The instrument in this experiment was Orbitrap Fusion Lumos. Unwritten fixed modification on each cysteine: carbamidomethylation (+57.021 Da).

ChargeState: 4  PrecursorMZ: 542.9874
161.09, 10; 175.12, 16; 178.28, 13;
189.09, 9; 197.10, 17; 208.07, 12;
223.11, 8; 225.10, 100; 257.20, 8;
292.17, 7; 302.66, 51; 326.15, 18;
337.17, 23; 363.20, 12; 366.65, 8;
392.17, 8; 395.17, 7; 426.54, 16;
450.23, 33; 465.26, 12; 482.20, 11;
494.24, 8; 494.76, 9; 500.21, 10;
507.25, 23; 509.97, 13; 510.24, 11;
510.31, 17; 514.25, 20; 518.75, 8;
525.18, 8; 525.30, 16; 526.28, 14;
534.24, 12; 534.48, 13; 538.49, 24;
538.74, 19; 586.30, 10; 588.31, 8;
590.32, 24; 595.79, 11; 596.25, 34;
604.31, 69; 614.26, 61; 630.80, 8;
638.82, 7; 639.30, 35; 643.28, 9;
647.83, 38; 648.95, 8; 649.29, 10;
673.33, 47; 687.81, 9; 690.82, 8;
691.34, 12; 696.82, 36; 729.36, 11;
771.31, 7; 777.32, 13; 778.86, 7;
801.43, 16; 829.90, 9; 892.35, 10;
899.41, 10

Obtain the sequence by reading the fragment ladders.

Charge 4+ and m/z 542.9874 put the neutral mass of the precursor at 2167.920 Da.

y series | from C-terminus | start H2O + H+ (19.018):
y1 175.12: +156.10 = R
y3 363.20: +188.08 = maybe G + M, or S + T; order not shown
y4 450.23: +87.03 = S
y5 507.25: +57.02 = G
y6 604.31: +97.06 = P
y7 771.31: +167.00 = S(+79.97)
y8 899.41: +128.10 = K
Subtract the last y ion from the whole peptide (MH+): 1269.52 = a gap (residues unknown)

b ladder as read from the N-terminus, with a proton (1.007) as the base:
b2 225.10: +224.09 = maybe H + S; order not shown
b3 326.15: +101.05 = T
b5 500.21: +174.06 = maybe S + S
b6 614.26: +114.05 = N
b7 777.32: +163.06 = Y
b8 892.35: +115.03 = D

The complement of y 899.41 lies 378.18 from b 892.35: a gap (residues unknown)

That gives <224.09>T<174.06>NYD<378.18>KS[+79.9663]PGS<188.08>R; these steps do not settle the rest.

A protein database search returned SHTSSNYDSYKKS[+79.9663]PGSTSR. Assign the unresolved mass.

224.09 = SH (calculated 224.091)
174.06 = SS (calculated 174.064)
378.18 = SYK (calculated 378.190)
188.08 = TS (calculated 188.080)
Its calculated mass is 2167.917 Da, and the precursor gives 2167.920.

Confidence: secure, 99%
Explained peaks:
y1 +R	175.12
y3 +TS	363.20
y4 +S	450.23
y5 +G	507.25
y6 +P	604.31
y6^2	302.66
y7 +S[+79.9663]	771.31
y8 +K	899.41
y9^2 +K	514.25
y10^2 +Y	595.79
y11^2 +S	639.30
y11^3	426.54
y12^2 +D	696.82
y17^3	648.95
b2 +SH	225.10
b3 +T	326.15
b5 +SS	500.21
b6 +N	614.26
b7 +Y	777.32
b8 +D	892.35
y6-H2O	586.30
y7-H3PO4	673.33
y7-H3PO4^2	337.17
y8-H3PO4	801.43
y9-H3PO4^2	465.26
y11-H3PO4^2	590.32
y12-H3PO4^2	647.83
y12-H2O^2	687.81
y13-H3PO4^2	729.36
y15-H3PO4^2	829.90
b4-H2O	395.17
b5-H2O	482.20
b6-H2O	596.25
b12-H2O^2	690.82
a2	197.10
prec-H2O^4	538.49
prec-NH3^4	538.74
int. TS-CO	161.09
int. TS	189.09
int. KK	257.20
int. YK	292.17
y17^3+i	649.29